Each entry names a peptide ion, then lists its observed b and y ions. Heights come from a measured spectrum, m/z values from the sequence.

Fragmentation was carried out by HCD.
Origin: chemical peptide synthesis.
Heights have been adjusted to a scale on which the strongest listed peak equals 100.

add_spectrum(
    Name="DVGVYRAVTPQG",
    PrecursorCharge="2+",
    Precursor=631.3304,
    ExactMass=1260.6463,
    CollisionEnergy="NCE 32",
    mass=np.array([204.098, 215.103, 272.124, 301.151, 371.193, 402.198, 690.357, 728.405, 761.394, 860.462, 891.468, 961.510, 990.537, 1047.558]),
    height=np.array([18, 23, 29, 100, 5, 21, 8, 5, 11, 35, 41, 88, 4, 39]),
    label=["y2", "b2", "b3", "y3", "b4", "y4", "b6", "y7", "b7", "b8", "y8", "b9", "y9", "y10"]
)

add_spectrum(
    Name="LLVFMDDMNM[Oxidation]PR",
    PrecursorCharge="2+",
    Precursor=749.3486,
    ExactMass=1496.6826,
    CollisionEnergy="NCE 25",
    mass=np.array([175.119, 227.175, 272.172, 326.244, 419.207, 473.312, 513.196, 533.250, 586.730, 604.353, 636.265, 664.291, 692.807, 779.317, 834.407, 894.344, 1025.385, 1172.453, 1226.525, 1271.522]),
    height=np.array([6, 100, 23, 45, 6, 11, 6, 11, 17, 6, 30, 11, 4, 18, 3, 55, 64, 81, 5, 32]),
    label=["y1", "b2", "y2", "b3", "y3", "b4", "y8++", "y4", "y9++", "b5", "y10++", "y5", "y11++", "y6", "b7", "y7", "y8", "y9", "b10", "y10"]
)

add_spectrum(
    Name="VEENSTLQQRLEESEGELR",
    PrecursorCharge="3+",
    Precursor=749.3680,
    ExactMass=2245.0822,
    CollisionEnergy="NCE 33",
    mass=np.array([175.119, 229.118, 288.203, 358.161, 474.267, 603.310, 609.310, 673.339, 690.342, 737.368, 793.910, 819.384, 844.434, 887.950, 944.972, 948.427, 1009.493, 1061.511, 1074.014]),
    height=np.array([13, 45, 21, 3, 11, 2, 9, 19, 12, 31, 27, 10, 35, 48, 56, 4, 100, 8, 27]),
    label=["y1", "b2", "y2", "b3", "y4", "y5", "y10++", "y11++", "y6", "y12++", "y13++", "y7", "y14++", "y15++", "y16++", "y8", "y17++", "y9", "y18++"]
)

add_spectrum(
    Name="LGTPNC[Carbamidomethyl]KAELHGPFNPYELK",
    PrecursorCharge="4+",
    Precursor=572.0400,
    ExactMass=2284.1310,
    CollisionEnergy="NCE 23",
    mass=np.array([147.113, 171.113, 260.197, 272.160, 325.181, 532.774, 639.649, 649.356, 657.846, 672.000, 705.682, 724.690, 757.886, 761.877, 763.398, 818.899, 1007.520]),
    height=np.array([4, 14, 11, 7, 14, 4, 4, 18, 4, 71, 46, 100, 7, 7, 4, 11, 4]),
    label=["y1", "b2", "y2", "b3", "y5++", "y9++", "y16+++", "y5", "y11++", "y17+++", "y18+++", "y19+++", "y13++", "b14++", "y6", "b15++", "y8"]
)

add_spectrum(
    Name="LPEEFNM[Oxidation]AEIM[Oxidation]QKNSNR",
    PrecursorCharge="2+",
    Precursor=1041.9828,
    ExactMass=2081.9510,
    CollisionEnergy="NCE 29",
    mass=np.array([175.119, 211.144, 289.162, 340.187, 376.194, 469.229, 490.237, 616.298, 618.332, 730.341, 746.390, 807.872, 872.393, 877.376, 893.426, 936.914, 948.413, 985.441, 1006.510, 1077.456, 1135.552, 1190.540, 1206.590, 1353.625, 1467.668, 1614.736]),
    height=np.array([21, 17, 13, 20, 32, 40, 67, 23, 29, 13, 40, 24, 28, 24, 56, 27, 17, 100, 46, 38, 39, 15, 38, 26, 39, 15]),
    label=["y1", "b2", "y2", "b3", "y3", "b4", "y4", "b5", "y5", "b6", "y6", "y13++", "y14++", "b7", "y7", "y15++", "b8", "y16++", "y8", "b9", "y9", "b10", "y10", "y11", "y12", "y13"]
)

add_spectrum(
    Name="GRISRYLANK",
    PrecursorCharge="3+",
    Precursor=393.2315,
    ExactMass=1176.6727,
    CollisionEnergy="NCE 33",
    mass=np.array([147.113, 214.130, 261.156, 285.677, 327.214, 332.193, 367.209, 414.246, 423.751, 426.240, 445.277, 459.269, 482.782, 516.291, 570.347, 608.340, 733.410, 846.494, 917.532]),
    height=np.array([20, 10, 6, 47, 3, 6, 31, 5, 42, 2, 100, 44, 4, 66, 1, 3, 2, 5, 2]),
    label=["y1", "b2", "y2", "b5++", "b3", "y3", "b6++", "b4", "b7++", "y7++", "y4", "b8++", "y8++", "b9++", "b5", "y5", "b6", "b7", "b8"]
)

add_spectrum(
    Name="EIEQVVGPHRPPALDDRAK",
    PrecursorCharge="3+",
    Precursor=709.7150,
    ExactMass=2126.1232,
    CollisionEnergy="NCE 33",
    mass=np.array([147.113, 243.134, 372.177, 374.251, 489.278, 500.235, 569.820, 686.876, 715.387, 764.921, 814.455, 878.484, 943.006, 982.532]),
    height=np.array([13, 13, 8, 9, 30, 9, 12, 23, 100, 80, 42, 20, 37, 14]),
    label=["y1", "b2", "b3", "y3", "y4", "b4", "y10++", "y12++", "y13++", "y14++", "y15++", "y16++", "y17++", "y9"]
)

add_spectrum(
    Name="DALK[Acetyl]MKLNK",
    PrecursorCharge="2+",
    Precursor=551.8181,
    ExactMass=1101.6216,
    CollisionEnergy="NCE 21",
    mass=np.array([147.113, 187.071, 261.156, 300.155, 374.240, 402.244, 458.786, 470.261, 478.765, 494.305, 502.335, 601.301, 633.375, 729.396, 803.481, 842.480, 916.565, 956.523]),
    height=np.array([30, 27, 33, 26, 20, 18, 100, 54, 4, 86, 18, 18, 62, 4, 52, 34, 17, 37]),
    label=["y1", "b2", "y2", "b3", "y3", "y6++", "y7++", "b4", "b8++", "y8++", "y4", "b5", "y5", "b6", "y6", "b7", "y7", "b8"]
)

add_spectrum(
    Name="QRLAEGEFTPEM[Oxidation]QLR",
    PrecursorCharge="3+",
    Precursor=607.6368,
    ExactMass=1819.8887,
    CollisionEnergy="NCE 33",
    mass=np.array([175.119, 285.167, 288.203, 328.180, 392.701, 395.200, 398.251, 416.262, 445.724, 466.235, 469.288, 516.759, 563.297, 598.331, 655.352, 692.340, 784.395, 789.392, 890.440, 931.463, 1032.511, 1037.508]),
    height=np.array([8, 4, 3, 2, 9, 79, 2, 6, 10, 3, 6, 11, 14, 14, 16, 17, 97, 100, 11, 29, 13, 3]),
    label=["y1", "b2", "y2", "b6++", "b7++", "y6++", "b3", "y3", "y7++", "b8++", "b4", "b9++", "y4", "b5", "b6", "y5", "b7", "y6", "y7", "b8", "b9", "y8"]
)

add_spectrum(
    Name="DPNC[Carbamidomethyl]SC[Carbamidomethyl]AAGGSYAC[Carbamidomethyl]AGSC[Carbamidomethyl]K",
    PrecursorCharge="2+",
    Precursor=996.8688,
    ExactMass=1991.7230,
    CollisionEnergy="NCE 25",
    mass=np.array([147.113, 307.143, 327.130, 394.175, 451.197, 487.161, 522.234, 574.193, 682.265, 734.223, 753.302, 805.260, 833.807, 876.297, 890.829, 916.365, 933.319, 939.355, 1003.397, 1060.419, 1117.440, 1188.477, 1259.514, 1419.545, 1506.577, 1666.608]),
    height=np.array([5, 16, 5, 7, 31, 15, 32, 9, 30, 15, 16, 24, 8, 50, 11, 16, 14, 22, 16, 31, 100, 57, 34, 19, 34, 8]),
    label=["y1", "y2", "b3", "y3", "y4", "b4", "y5", "b5", "y6", "b6", "y7", "b7", "y16++", "b8", "y17++", "y8", "b9", "y18++", "y9", "y10", "y11", "y12", "y13", "y14", "y15", "y16"]
)

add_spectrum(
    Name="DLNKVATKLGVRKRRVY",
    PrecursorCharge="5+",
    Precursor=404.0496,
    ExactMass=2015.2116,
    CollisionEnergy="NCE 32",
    mass=np.array([182.081, 229.118, 343.161, 382.912, 425.610, 439.278, 459.293, 471.256, 482.972, 515.995, 517.323, 558.693, 570.325, 573.865, 596.707, 637.912, 688.436, 723.954, 773.489]),
    height=np.array([11, 8, 3, 15, 23, 12, 49, 5, 100, 51, 26, 12, 7, 49, 4, 19, 20, 24, 10]),
    label=["y1", "b2", "b3", "y9+++", "y10+++", "y6++", "y11+++", "b4", "y12+++", "y13+++", "y8++", "y14+++", "b5", "y9++", "y15+++", "y10++", "y11++", "y12++", "y13++"]
)

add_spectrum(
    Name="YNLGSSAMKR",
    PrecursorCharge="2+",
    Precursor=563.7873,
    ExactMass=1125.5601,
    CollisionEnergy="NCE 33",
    mass=np.array([175.119, 278.114, 303.214, 340.181, 368.692, 391.198, 425.234, 434.254, 482.256, 505.292, 535.251, 592.324, 679.356, 736.377, 849.461, 963.504]),
    height=np.array([20, 85, 4, 3, 7, 6, 24, 4, 15, 6, 4, 16, 28, 100, 58, 11]),
    label=["y1", "b2", "y2", "y6++", "y7++", "b3", "y8++", "y3", "y9++", "y4", "b5", "y5", "y6", "y7", "y8", "y9"]
)

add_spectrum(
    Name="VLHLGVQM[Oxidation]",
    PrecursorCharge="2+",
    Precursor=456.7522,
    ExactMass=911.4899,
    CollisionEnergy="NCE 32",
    mass=np.array([166.053, 213.160, 294.112, 350.219, 463.303, 520.324, 619.393, 700.345, 747.451, 813.429]),
    height=np.array([100, 2, 7, 51, 14, 50, 40, 3, 10, 5]),
    label=["y1", "b2", "y2", "b3", "b4", "b5", "b6", "y6", "b7", "y7"]
)